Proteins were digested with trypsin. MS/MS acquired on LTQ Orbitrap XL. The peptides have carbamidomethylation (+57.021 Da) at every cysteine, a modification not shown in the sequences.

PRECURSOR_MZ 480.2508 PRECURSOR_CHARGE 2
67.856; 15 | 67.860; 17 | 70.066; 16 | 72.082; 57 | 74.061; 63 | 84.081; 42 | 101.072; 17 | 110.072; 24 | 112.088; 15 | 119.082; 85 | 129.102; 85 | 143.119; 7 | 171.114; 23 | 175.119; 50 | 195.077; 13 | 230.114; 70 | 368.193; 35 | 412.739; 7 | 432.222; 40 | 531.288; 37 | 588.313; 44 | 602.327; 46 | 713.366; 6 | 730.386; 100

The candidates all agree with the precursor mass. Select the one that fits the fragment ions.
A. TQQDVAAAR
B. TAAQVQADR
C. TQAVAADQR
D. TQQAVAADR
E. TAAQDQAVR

Option D: TQQAVAADR. b and y ions with a match: 4 for A, 2 for B, 3 for C, 6 for D and 2 for E.

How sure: 0.99
Fragment ions: 72.082 [immonium V]; 74.061 [a1]; 101.072 [immonium Q]; 112.088 [immonium R-NH3]; 143.119 [internal-AV-CO]; 171.114 [internal-AV]; 175.119 [y1]; 230.114 [b2]; 432.222 [y4]; 531.288 [y5]; 602.327 [y6]; 713.366 [y7-NH3]; 730.386 [y7]